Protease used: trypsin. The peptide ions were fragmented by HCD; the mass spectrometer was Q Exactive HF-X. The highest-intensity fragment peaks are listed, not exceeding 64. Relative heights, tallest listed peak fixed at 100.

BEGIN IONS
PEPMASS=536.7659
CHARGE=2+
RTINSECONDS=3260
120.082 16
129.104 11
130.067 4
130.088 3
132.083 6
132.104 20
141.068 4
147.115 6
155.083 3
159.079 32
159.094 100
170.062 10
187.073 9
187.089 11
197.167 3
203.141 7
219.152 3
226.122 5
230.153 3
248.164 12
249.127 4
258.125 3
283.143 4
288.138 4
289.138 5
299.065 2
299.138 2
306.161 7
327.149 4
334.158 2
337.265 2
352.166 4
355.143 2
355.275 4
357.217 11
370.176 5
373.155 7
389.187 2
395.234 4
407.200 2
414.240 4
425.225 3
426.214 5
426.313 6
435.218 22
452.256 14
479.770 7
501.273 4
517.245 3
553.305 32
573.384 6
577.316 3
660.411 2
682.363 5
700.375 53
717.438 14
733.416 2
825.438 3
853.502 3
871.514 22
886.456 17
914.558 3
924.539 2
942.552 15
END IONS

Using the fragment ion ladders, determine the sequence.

Precursor neutral mass is 1071.517 Da (m/z 536.7659, charge state 2+).

Stepping through the y ions from the C-terminus, beginning from water plus a proton (19.018):
y1 147.115: +128.097 = K
y2 248.164: +101.049 = T
y3 395.234: +147.070 = F
y4 452.256: +57.022 = G
y5 553.305: +101.049 = T
y6 700.375: +147.070 = F
y7 886.456: +186.081 = W
MH+ - last y ion: 186.07 = a gap, perhaps W, or A + D, or E + G

b series from the N-terminal end, starting value H+ (1.007):
b? 187.073: +186.066 = a gap, perhaps W, or A + D, or E + G
b? 373.155: +186.082 = W

What the steps support is <gap 186.066>WFTGFTK; they leave the rest open.

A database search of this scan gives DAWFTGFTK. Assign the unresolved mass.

186.066 Da is DA, whose residues add up to 186.064.
The whole peptide comes to 1071.503 Da, against 1071.517 measured.

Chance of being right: 0.99
Ions assigned: 159.094 [imm W]; 700.375 [y6]; 553.305 [y5]; 159.079 [a2]; 435.218 [y7-17^2+]; 886.456 [y7]; 120.082 [imm F]; 452.256 [y4]; 248.164 [y2]; 129.104 [y1-18]; 187.073 [b2]; 373.155 [b3]; 306.161 [internal-WF-28]; 147.115 [y1]; 682.363 [y6-18]; 395.234 [y3]; 249.127 [internal-FT]; 130.088 [y1-17]; 230.153 [y2-18]; 258.125 [internal-AW]; 355.143 [b3-18]; 334.158 [internal-WF]; 407.200 [internal-TGFT]